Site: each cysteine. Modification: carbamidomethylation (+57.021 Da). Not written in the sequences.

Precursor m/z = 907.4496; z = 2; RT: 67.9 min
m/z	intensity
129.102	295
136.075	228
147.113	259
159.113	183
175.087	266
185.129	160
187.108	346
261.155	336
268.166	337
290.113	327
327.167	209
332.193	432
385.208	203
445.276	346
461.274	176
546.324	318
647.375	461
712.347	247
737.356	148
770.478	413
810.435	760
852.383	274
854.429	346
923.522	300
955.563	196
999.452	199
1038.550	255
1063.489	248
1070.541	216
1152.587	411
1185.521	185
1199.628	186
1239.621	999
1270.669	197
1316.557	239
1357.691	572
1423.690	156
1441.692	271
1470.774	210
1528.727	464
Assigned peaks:
y11	1239.621
y7	810.435
y13	1528.727
y6	647.375
y3	332.193
y10	1152.587
y4	445.276
b2	187.108
b3-H2O	268.166
y2	261.155
internal SW(ox)	290.113
y5	546.324
y8	923.522
y1-H2O	129.102
y12	1441.692
y1	147.113
y9	1038.550
y12-H2O++	712.347
Y immonium	136.075
a2	159.113
internal LA	185.129
y12-H2O	1423.690
Assignment: VSVSW(ox)SNDIYTTLANK 90%
Mass error: -2.6 ppm
Matched intensity: 64%
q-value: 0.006
Taxon: Segatella baroniae

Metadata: The sample was taken from Segatella baroniae B14. The sample: strain: B14; material: cells; medium: M2-B. Protease used: trypsin. Measured on Q Exactive HF (HCD).